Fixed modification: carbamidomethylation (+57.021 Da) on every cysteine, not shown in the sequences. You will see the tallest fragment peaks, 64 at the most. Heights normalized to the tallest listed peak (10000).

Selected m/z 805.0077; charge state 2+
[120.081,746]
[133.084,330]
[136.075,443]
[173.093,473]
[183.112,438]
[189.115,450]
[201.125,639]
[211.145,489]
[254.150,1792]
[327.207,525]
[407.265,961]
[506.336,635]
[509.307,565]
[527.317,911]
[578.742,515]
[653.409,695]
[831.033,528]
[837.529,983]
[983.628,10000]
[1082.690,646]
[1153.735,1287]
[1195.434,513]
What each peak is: 120.081 = Imm-F, 173.093 = int. TA, 183.112 = b2-18, 201.125 = b2, 211.145 = int. PI, 254.150 = b3-18, 407.265 = int. VPPI, 506.336 = int. PPIVV, 509.307 = b6-18, 527.317 = b6, 983.628 = y9, 1082.690 = y10, 1153.735 = y11
Sequence: VTALAAVPPIVVFLAK - good
Modified residues: none; Error: -0.4 ppm; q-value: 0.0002

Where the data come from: The study's record names Spodoptera frugiperda and Trichoplusia ni. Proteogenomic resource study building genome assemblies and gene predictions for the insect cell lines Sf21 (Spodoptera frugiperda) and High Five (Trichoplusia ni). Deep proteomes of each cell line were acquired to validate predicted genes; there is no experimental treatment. Sample conditions: strain: High Five; material: cells; extract: tryptic peptides, high pH reversed-phase prefractionated; method: MaxQuant Andromeda peak list, HCD FTMS. Enzyme used for proteolysis: trypsin. Fragments with a clear isotope pattern were recalculated as singly charged ions.